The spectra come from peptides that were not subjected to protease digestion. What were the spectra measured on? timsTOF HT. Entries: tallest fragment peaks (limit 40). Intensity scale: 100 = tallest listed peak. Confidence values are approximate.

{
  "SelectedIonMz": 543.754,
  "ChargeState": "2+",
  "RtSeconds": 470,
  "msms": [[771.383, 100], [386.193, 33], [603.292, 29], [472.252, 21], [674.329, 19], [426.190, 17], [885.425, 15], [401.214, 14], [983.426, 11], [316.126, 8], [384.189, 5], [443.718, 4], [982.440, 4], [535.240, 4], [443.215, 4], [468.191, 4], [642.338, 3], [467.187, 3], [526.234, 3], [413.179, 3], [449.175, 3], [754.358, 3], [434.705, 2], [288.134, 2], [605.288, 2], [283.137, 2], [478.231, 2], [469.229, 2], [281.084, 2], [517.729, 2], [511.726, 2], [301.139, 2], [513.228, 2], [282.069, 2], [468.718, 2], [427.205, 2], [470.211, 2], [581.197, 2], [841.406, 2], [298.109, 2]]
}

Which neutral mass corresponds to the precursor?
That works out to 1085.493 Da: (m/z − 1.00728) × 2.

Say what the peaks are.
mz,ion
771.383,y7
386.193,y7²⁺
603.292,y5
472.252,y4
674.329,y6
885.425,y8
401.214,y3
316.126,b3
384.189,y3-NH3
443.718,y8²⁺ M+1
535.240,precursor-NH3²⁺
443.215,y8²⁺
467.187,b5-NH3
413.179,b4
754.358,y7-NH3
434.705,y8-NH3²⁺
288.134,a3

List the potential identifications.
NSNPAMAPRE [near certain, 99%]

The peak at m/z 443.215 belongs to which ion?
For m/z 443.215, the assignment is y8²⁺: the last 8 residues (NPAMAPRE), charge 2+.

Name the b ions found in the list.
b3 and b4.

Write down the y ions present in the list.
y3, y4, y5, y6, y7 and y8.